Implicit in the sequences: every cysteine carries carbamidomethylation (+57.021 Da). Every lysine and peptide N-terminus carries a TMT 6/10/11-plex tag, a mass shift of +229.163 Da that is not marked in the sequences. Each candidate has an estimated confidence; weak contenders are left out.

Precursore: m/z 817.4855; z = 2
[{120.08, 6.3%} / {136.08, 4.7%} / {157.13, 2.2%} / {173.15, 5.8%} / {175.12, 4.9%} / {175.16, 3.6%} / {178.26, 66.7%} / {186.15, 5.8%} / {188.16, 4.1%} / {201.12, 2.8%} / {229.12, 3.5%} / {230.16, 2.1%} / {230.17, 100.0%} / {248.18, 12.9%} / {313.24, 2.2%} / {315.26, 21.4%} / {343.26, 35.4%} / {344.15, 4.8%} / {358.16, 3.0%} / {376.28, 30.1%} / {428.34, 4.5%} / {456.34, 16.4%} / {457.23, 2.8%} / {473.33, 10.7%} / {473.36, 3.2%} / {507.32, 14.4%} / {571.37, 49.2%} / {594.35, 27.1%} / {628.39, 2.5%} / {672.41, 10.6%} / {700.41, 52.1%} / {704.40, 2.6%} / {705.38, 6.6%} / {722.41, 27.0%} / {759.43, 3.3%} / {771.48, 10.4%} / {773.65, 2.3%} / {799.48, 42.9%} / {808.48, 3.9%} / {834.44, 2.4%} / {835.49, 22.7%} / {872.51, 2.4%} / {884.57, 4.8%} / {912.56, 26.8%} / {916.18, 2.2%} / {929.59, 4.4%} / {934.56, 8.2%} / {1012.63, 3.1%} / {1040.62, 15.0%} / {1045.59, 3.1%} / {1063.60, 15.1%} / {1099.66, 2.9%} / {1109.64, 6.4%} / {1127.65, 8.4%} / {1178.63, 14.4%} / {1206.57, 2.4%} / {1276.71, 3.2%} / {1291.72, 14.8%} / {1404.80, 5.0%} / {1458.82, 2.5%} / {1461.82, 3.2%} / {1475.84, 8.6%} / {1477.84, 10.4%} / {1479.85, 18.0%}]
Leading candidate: LLDEVIQSMK - secure
Precursor error: +2.3 ppm | Share of listed intensity explained: 75% | Neutral mass: 1632.956 Da | Stretches of unproven order: none
Fragment assignments: {"376.28": "y1", "507.32": "y2", "594.35": "y3", "722.41": "y4", "835.49": "y5", "934.56": "y6", "1063.60": "y7", "1178.63": "y8", "1291.72": "y9", "343.26": "b1", "456.34": "b2", "571.37": "b3", "700.41": "b4", "799.48": "b5", "912.56": "b6", "1040.62": "b7", "1127.65": "b8", "704.40": "y4-18", "705.38": "y4-17", "1045.59": "y7-18", "1109.64": "b8-18", "315.26": "a1", "428.34": "a2", "672.41": "a4", "771.48": "a5", "884.57": "a6", "1012.63": "a7", "1099.66": "a8", "808.48": "precursor-18(2+)", "201.12": "LD-28 internal", "229.12": "LD internal", "344.15": "DEV internal", "358.16": "LDE internal", "457.23": "LDEV internal", "230.17": "intact tag"}

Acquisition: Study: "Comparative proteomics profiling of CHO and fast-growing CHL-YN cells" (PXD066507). This sample is of Cricetulus griseus origin. The sample: tmt channels: CHO-K1-IgG cells, CHL-YN-IgG cells, lung tissue (triplicates); fraction: 24. Enzyme: trypsin. Fragmentation: HCD; instrument: Orbitrap Fusion Lumos.